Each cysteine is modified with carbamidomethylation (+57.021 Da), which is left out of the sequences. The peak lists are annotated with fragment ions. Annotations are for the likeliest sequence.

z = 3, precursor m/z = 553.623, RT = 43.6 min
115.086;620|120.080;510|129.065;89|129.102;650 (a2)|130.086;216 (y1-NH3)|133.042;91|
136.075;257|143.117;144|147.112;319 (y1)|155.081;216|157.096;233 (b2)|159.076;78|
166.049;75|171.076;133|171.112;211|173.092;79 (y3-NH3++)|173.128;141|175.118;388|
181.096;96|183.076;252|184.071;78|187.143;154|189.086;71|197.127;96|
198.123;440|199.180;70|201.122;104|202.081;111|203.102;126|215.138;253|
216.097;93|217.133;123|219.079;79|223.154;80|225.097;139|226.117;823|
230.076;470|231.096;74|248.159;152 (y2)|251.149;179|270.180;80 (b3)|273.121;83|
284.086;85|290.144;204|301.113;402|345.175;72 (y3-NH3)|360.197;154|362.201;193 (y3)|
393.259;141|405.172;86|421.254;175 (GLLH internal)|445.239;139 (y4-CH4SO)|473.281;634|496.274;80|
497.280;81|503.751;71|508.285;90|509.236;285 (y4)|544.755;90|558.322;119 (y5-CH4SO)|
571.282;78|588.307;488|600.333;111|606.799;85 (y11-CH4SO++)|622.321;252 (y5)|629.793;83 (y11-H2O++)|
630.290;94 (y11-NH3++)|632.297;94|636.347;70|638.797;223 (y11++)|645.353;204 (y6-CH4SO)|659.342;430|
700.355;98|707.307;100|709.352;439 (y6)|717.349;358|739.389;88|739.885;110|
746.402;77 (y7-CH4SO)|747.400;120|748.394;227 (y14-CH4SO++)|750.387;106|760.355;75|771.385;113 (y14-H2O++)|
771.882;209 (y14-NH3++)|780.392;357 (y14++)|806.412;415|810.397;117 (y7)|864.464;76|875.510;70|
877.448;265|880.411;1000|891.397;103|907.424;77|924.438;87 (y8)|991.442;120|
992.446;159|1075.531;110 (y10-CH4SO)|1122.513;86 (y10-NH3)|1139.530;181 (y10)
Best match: VGLLHSQNTSLM(+15.99)NTK (99%)
PTMs: oxidation on M12; Intensity explained: 29%; Bonds covered: 13 of 14; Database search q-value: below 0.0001; Measured neutral mass: 1657.847 Da; Order not fixed by the main ion series: S6-Q7

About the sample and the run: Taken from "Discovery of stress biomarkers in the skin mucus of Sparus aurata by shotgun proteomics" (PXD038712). The sample was taken from Sparus aurata. Conditions of this sample: material: skin mucus; treatment: hypoxia. Cleaved with trypsin. Instrument for these spectra: Q Exactive.